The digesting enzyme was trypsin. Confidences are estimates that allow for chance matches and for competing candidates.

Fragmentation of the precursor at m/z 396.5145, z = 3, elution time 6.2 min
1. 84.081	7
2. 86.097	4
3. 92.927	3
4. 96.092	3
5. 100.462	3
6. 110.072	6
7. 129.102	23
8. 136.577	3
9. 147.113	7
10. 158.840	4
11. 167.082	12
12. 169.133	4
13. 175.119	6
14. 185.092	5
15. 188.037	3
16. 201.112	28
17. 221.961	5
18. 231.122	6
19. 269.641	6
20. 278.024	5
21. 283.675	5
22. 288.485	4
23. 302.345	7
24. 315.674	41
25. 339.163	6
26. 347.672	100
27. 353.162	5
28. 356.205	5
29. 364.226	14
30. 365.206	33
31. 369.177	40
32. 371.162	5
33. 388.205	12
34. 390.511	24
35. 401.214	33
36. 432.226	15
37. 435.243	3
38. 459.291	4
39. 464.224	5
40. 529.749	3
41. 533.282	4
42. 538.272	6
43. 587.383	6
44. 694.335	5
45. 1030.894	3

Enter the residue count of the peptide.
9 amino acid residues.

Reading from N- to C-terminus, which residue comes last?
Residue: arginine (R).

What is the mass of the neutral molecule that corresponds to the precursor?
1186.522 Da [(m/z − 1.00728) × 3].

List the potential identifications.
1. EMM[Oxidation]NKHPER (strong, 95%)

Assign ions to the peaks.
- 84.081: immonium K-NH3
- 110.072: immonium H
- 175.119: y(1)
- 201.112: y(3) 2+
- 269.641: y(4) 2+
- 390.511: parent-H2O 3+
- 401.214: y(3)
- 432.226: y(7)-CH4SO 2+
- 464.224: y(7) 2+
- 529.749: y(8) 2+
- 538.272: y(4)

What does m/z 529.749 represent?
The peak at m/z 529.749 comes from y(8) 2+, that is, the last 8 residues (MMNKHPER), charge 2+.